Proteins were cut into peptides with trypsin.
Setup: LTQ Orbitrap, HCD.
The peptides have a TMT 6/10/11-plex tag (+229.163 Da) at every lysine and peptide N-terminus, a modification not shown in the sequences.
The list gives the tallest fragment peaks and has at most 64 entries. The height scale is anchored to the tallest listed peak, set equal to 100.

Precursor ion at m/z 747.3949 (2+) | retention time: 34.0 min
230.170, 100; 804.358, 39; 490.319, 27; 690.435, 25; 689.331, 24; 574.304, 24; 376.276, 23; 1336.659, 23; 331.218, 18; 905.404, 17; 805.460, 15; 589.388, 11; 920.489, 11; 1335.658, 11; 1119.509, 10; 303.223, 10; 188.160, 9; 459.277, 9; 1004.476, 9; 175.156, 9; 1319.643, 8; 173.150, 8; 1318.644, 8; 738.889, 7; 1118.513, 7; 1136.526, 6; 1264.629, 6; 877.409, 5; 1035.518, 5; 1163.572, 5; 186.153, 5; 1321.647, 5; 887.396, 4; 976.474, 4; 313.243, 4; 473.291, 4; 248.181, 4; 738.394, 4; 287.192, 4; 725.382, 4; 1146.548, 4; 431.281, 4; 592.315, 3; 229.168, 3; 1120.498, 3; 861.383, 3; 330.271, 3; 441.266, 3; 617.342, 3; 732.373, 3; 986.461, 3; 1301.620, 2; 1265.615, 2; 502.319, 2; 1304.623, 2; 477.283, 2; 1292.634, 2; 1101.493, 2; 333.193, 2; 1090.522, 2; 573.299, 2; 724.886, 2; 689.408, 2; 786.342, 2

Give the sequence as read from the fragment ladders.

The precursor at m/z 747.3949, charge 2+, has a neutral mass of 1492.775 Da.

y-ion series, C-terminus onward, starting at 19.018 (water plus a proton):
y1 376.276: +357.258 = K(+229.16)
y2 490.319: +114.043 = N
y3 589.388: +99.069 = V
y4 690.435: +101.047 = T
y5 805.460: +115.025 = D
y6 920.489: +115.029 = D
y7 1035.518: +115.029 = D
y8 1163.572: +128.054 = Q
Final y -> MH+: 330.21 = T with the terminal +229.16

The b series is read from the N-terminus and starts from a proton (1.007):
b1 331.218: +330.211 = T with the terminal +229.16
b2 459.277: +128.059 = Q
b3 574.304: +115.027 = D
b4 689.331: +115.027 = D
b5 804.358: +115.027 = D
b6 905.404: +101.046 = T
b7 1004.476: +99.072 = V
b8 1118.513: +114.037 = N
Interval from the last b ion to the full peptide (MH+ less H2O): 357.26 = K(+229.16)

So the match is TQDDDTVNK, and its mass works out to 1492.777 Da.

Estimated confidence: high, 99%
Peaks accounted for:
cleaved tag 230.170
a1 303.223
b1 331.218
y1 376.276
a2 431.281
b2-H2O 441.266
b2 459.277
y2-NH3 473.291
y2 490.319
b3 574.304
y3 589.388
b4 689.331
y4 690.435
precursor-H2O 2+ 738.394
precursor-NH3 2+ 738.889
b5-H2O 786.342
b5 804.358
y5 805.460
a6 877.409
b6-H2O 887.396
b6 905.404
y6 920.489
a7 976.474
b7-H2O 986.461
b7 1004.476
y7 1035.518
a8 1090.522
b8-NH3 1101.493
b8 1118.513
y8-NH3 1146.548
y8 1163.572